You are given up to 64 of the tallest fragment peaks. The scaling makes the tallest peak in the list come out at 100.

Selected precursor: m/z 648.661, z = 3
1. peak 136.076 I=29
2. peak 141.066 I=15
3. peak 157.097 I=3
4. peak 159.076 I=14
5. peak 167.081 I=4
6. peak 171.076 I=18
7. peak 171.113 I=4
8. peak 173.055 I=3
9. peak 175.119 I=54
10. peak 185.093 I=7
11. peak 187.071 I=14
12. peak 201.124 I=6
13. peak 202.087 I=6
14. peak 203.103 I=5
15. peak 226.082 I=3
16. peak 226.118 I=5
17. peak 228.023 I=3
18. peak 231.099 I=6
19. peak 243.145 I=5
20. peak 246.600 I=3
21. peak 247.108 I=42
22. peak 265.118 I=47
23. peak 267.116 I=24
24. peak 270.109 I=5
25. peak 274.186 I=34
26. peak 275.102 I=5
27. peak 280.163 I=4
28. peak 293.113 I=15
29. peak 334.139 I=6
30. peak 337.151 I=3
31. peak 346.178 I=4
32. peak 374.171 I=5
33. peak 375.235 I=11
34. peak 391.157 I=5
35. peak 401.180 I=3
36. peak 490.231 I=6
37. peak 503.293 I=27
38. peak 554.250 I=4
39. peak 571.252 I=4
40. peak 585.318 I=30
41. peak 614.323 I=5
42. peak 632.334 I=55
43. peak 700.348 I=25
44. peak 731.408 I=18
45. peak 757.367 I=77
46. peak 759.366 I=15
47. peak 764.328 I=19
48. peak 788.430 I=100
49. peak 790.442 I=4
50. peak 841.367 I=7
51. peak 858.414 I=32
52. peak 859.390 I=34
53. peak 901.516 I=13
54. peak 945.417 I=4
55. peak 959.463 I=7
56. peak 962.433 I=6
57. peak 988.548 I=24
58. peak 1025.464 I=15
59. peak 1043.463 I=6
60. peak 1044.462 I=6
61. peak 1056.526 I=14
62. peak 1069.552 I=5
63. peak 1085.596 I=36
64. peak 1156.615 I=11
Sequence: ADTEENKAPSIGVEQTVR [very strong]
Elemental formula: C80H134N24O32
Bonds covered: 12 of 17
Organism: Helicobacter pylori
Measured neutral mass: 1942.961 Da
Labelled peaks: 175.119 -> y1, 274.186 -> y2, 375.235 -> y3, 503.293 -> y4, 632.334 -> y5, 731.408 -> y6, 788.430 -> y7, 901.516 -> y8, 988.548 -> y9, 1085.596 -> y10, 1156.615 -> y11, 187.071 -> b2, 859.390 -> b8, 1043.463 -> b10, 243.145 -> y4-H2O++, 614.323 -> y5-H2O, 270.109 -> b3-H2O, 841.367 -> b8-H2O, 1025.464 -> b10-H2O, 159.076 -> a2, 157.097 -> int GV, 167.081 -> int PS-H2O, 171.113 -> int IG, 185.093 -> int PS, 201.124 -> int SI, 203.103 -> int TE-CO, 231.099 -> int TE, 1044.462 -> b10 13C

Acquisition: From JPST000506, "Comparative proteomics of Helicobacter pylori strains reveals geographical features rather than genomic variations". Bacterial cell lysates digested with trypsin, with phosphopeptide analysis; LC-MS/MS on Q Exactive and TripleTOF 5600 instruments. Conditions of this sample: organism: Helicobacter pylori. Digestion protease: trypsin.